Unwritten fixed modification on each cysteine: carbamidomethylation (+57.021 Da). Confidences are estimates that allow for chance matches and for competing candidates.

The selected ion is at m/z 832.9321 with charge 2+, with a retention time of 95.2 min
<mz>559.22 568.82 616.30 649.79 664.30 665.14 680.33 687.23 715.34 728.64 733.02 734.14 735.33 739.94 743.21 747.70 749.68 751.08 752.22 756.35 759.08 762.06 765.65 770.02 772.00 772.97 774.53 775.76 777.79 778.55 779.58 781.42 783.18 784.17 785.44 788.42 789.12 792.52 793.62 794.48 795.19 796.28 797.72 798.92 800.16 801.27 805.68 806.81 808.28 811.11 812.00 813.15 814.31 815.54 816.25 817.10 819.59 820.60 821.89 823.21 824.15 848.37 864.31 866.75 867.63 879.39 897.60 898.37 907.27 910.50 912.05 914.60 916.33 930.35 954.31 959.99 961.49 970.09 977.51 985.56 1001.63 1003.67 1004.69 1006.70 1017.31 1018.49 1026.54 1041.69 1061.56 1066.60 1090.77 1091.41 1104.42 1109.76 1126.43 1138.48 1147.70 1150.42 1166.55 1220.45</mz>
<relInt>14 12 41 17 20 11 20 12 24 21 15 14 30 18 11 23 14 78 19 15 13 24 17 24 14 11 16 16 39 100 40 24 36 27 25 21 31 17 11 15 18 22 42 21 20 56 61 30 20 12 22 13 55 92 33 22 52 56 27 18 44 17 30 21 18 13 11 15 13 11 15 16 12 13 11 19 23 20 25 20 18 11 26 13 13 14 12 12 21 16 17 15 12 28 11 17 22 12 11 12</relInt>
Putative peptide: ISLMNEILAAM(+15.99)DTVK
Match confidence: probable
PTMs: oxidation on M11
Formula: C71H125N17O24S2
Calculated mass: 1663.8525 Da
Precursor mass error: -1.7 ppm
Intensity explained: 14%
Neutral mass: 1663.850 Da
Residues whose order the peaks leave open: I1-M4, A10-K15
Annotated peaks: 751.08 y7+ | 801.27 b7+ | 824.15 precursor-H2O++ | 864.31 y8+ | 977.51 y9+ | 985.56 b9+ | 680.33 y6+ | 752.22 y7+ isotope | 559.22 b5+ | 1220.45 y11+

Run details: Enzyme used for proteolysis: trypsin. Ion dissociation was performed by CID. Fragments were measured at unit resolution, so match them within 0.5 m/z.